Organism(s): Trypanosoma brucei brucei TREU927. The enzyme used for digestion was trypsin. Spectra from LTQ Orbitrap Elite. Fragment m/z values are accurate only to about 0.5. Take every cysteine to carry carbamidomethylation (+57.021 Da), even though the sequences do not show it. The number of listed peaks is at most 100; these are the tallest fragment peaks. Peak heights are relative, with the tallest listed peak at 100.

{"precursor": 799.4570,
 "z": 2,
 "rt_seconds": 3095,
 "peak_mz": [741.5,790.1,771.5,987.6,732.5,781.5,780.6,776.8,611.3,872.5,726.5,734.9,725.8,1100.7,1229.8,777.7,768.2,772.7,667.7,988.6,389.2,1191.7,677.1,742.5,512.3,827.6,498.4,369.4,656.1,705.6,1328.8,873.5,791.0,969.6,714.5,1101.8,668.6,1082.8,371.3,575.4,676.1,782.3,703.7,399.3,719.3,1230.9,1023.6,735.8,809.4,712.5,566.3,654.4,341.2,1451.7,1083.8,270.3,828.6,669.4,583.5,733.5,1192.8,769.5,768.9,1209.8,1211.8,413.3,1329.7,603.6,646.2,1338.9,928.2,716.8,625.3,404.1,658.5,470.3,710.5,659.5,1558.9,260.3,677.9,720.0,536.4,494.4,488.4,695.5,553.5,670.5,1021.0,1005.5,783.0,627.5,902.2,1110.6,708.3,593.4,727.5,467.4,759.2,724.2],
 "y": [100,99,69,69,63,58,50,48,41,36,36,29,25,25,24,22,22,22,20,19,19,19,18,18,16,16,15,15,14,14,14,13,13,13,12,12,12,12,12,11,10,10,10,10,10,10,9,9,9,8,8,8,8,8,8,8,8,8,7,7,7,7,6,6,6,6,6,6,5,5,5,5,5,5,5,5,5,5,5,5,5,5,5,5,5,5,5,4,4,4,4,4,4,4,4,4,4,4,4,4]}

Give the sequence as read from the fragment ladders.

Precursor neutral mass is 1596.899 Da (m/z 799.4570, charge state 2+).

y series | from C-terminus | start H2O + H+ (19.018):
y2 260.3: +241.3 = a mass that would fit K/Q + L/I
y3 389.2: +128.9 = E
y4 488.4: +99.2 = V
y5 575.4: +87.0 = S
y7 771.5: +196.1 = a mass that would fit P + V
y8 872.5: +101.0 = T
y9 987.6: +115.1 = D
y10 1100.7: +113.1 = L/I
y11 1229.8: +129.1 = E
y12 1328.8: +99.0 = V
How far from the last y ion to MH+? 269.1 = a mass that would fit L/I + R

b-ion ladder, read starting at the N-terminus, from a single proton (1.007):
b(n) 270.3: +269.3 = a mass that would fit L/I + R
b(n) 369.4: +99.1 = V
b(n) 498.4: +129.0 = E
b(n) 611.3: +112.9 = L/I
b(n) 726.5: +115.2 = D
b(n) 827.6: +101.1 = T
b(n) 1023.6: +196.0 = a mass that would fit P + V
b(n) 1110.6: +87.0 = S
b(n) 1209.8: +99.2 = V
b(n) 1338.9: +129.1 = E
b(n) 1451.7: +112.8 = L/I
Difference between MH+ less water and the last b ion: 128.2 = K/Q

So far the sequence reads [269.3 Da]VELDT[196.0 Da]SVEL(K/Q), with masses in place of the unread parts. L = Leu or Ile.

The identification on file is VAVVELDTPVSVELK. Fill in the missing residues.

The gap of 269.3 is VAV, calculated 269.174.
The gap of 196.0 is PV, calculated 196.121.
Peptide mass: 1596.897 Da (calculated).

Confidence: 99%
Peak assignments:
  260.3 y_2+
  389.2 y_3+
  488.4 y_4+
  575.4 y_5+
  771.5 y_7+
  872.5 y_8+
  987.6 y_9+
  494.4 y_9++
  1100.7 y_10+
  1229.8 y_11+
  1328.8 y_12+
  714.5 y_13++
  270.3 b_3+
  369.4 b_4+
  498.4 b_5+
  611.3 b_6+
  726.5 b_7+
  827.6 b_8+
  1023.6 b_10+
  1110.6 b_11+
  1209.8 b_12+
  1338.9 b_13+
  1451.7 b_14+
  371.3 y_3-H2O+
  969.6 y_9-H2O+
  1211.8 y_11-H2O+
  593.4 b_6-H2O+
  809.4 b_8-H2O+
  1005.5 b_10-H2O+
  1191.7 b_12-H2O+
  583.5 a_6+
  790.1 p-H2O++
  727.5 b_7+ 13C
  772.7 y_7+ 13C
  828.6 b_8+ 13C
  873.5 y_8+ 13C
  988.6 y_9+ 13C
  1101.8 y_10+ 13C
  1192.8 b_12-H2O+ 13C
  1230.9 y_11+ 13C
  1329.7 y_12+ 13C